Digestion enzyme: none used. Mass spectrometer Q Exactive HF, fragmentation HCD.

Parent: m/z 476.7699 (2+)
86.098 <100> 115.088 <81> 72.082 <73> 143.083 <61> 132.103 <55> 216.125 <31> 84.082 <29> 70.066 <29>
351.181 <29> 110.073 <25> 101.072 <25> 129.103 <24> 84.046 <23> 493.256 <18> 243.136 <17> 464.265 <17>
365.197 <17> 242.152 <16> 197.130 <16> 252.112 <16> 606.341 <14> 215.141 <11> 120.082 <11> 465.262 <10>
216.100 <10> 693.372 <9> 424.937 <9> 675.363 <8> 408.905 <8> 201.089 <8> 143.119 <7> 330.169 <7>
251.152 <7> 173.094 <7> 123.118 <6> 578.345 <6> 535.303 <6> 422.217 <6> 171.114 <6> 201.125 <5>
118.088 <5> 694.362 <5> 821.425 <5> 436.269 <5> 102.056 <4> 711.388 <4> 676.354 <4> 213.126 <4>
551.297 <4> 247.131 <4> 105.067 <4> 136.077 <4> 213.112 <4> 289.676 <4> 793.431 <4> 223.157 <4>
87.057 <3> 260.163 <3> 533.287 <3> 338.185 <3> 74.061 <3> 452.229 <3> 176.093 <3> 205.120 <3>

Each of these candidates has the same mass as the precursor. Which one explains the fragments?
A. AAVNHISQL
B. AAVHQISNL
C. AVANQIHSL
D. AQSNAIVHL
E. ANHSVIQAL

Which one? A, AAVNHISQL.

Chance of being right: 0.99
Assignments: 132.103 -> y1, 260.163 -> y2, 711.388 -> y6, 143.083 -> b2, 242.152 -> b3, 493.256 -> b5, 247.131 -> b5++, 606.341 -> b6, 693.372 -> b7, 243.136 -> y2-NH3, 330.169 -> y3-NH3, 694.362 -> y6-NH3, 793.431 -> y7-NH3, 338.185 -> b4-H2O, 675.363 -> b7-H2O, 115.088 -> a2, 465.262 -> a5, 578.345 -> a6, 143.119 -> internal AV-CO, 171.114 -> internal AV, 201.125 -> internal IS, 216.100 -> internal SQ, 223.157 -> internal HI-CO, 251.152 -> internal HI, 252.112 -> internal NH, 351.181 -> internal VNH, 365.197 -> internal NHI, 422.217 -> internal AVNH, 452.229 -> internal NHIS, 464.265 -> internal VNHI, 72.082 -> imm V, 84.046 -> imm Q-NH3, 86.098 -> imm L/I, 87.057 -> imm N, 101.072 -> imm Q, 110.073 -> imm H